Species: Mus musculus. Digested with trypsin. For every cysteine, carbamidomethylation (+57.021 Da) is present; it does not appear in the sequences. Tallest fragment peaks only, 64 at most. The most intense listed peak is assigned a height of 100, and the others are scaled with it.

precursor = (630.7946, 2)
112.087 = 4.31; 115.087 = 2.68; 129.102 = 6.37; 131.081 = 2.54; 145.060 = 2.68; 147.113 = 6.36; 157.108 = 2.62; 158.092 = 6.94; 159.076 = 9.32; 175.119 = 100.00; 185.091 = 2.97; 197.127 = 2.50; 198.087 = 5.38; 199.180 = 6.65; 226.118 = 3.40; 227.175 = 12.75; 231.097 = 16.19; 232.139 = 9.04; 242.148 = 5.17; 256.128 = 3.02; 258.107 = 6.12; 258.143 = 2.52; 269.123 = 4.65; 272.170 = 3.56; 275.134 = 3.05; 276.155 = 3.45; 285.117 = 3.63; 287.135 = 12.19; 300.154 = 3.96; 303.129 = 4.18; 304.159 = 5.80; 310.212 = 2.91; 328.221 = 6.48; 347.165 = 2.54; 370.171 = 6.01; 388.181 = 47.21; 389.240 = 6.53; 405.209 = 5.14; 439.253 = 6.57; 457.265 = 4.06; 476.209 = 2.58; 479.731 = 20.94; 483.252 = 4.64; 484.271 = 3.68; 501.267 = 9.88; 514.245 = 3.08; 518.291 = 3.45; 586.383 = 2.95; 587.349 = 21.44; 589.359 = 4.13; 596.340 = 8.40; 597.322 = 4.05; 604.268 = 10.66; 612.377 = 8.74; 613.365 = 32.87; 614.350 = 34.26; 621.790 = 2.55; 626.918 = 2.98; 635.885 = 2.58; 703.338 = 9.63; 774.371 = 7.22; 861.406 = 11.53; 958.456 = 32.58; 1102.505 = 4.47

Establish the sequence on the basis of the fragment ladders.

At charge 2+, a precursor m/z of 630.7946 gives a neutral mass of 1259.575 Da.

Reading the y ions from the C-terminus, with water plus a proton (19.018) as the start:
y1 175.119: +156.101 = R
y2 232.139: +57.020 = G
y3 347.165: +115.026 = D
y4 476.209: +129.044 = E
y5 604.268: +128.059 = Q
y6 703.338: +99.070 = V
y7 774.371: +71.033 = A
y8 861.406: +87.035 = S
y9 958.456: +97.050 = P
y11 1102.505: +144.049 = possibly G + S (order not shown)
Delta mass, final y ion to intact peptide (MH+): 158.08 = possibly A + S, or G + T (order not shown)

b ions read from the N-terminal end; the starting point is a proton (1.007):
b2 159.076: +158.069 = possibly A + S, or G + T (order not shown)
b4 303.129: +144.053 = possibly G + S (order not shown)

These singly charged ions give only part of the sequence: (158.069 Da)(144.053 Da)PSAVQEDGR.

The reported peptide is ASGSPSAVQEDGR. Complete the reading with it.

- AS: calculated 158.069, observed 158.069
- GS: calculated 144.053, observed 144.053
Calculated mass 1259.574 Da; observed 1259.575 Da.

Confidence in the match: near certain, 99%
Labelled peaks: y1 175.12; y2 232.14; y3 347.17; y4 476.21; y5 604.27; y6 703.34; y7 774.37; y8 861.41; y9 958.46; y9^2 479.73; y11 1102.51; b2 159.08; b4 303.13; y1-18 157.11; y1-17 158.09; y10-18^2 514.25; b3-18 198.09; b4-18 285.12; a2 131.08; a4 275.13; p-18^2 621.79; internal SG 145.06; internal SP 185.09; internal PSA 256.13; internal QE 258.11; internal SAV 258.14; internal PSAVQ 483.25; Imm-R-17 112.09